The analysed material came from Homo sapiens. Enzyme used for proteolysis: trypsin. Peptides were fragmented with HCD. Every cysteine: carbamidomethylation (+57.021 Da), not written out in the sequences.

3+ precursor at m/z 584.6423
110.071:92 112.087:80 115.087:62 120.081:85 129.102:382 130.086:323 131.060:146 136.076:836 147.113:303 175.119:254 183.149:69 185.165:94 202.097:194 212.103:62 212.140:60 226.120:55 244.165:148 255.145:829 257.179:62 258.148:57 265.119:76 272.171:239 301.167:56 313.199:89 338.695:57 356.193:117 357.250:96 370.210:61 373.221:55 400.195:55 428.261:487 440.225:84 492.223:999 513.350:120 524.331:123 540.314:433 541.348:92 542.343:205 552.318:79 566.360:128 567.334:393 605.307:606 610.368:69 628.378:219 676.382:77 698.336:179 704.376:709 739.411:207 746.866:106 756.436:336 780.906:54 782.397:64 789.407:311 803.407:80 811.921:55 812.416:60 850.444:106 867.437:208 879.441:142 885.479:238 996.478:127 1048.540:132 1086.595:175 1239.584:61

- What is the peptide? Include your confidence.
  [+43.0058]-YVWLVYEQDRPLK
Assignment confidence: 99%
Could also be: none

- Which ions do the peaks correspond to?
  147.113 y1
357.250 y3
513.350 y4
257.179 y4++
628.378 y5
756.436 y6
885.479 y7
1048.540 y8
492.223 b3
605.307 b4
704.376 b5
867.437 b6
996.478 b7
698.336 b10++
746.866 b11++
803.407 b12++
129.102 y1-H2O
130.086 y1-NH3
610.368 y5-H2O
739.411 y6-NH3
370.210 y6-NH3++
676.382 a5
400.195 int(QDR)
112.087 imm(R-NH3)
136.076 imm(Y)

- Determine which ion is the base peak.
  What appears at m/z 492.223 is b3, namely the first 3 residues (YVW), charge 1+.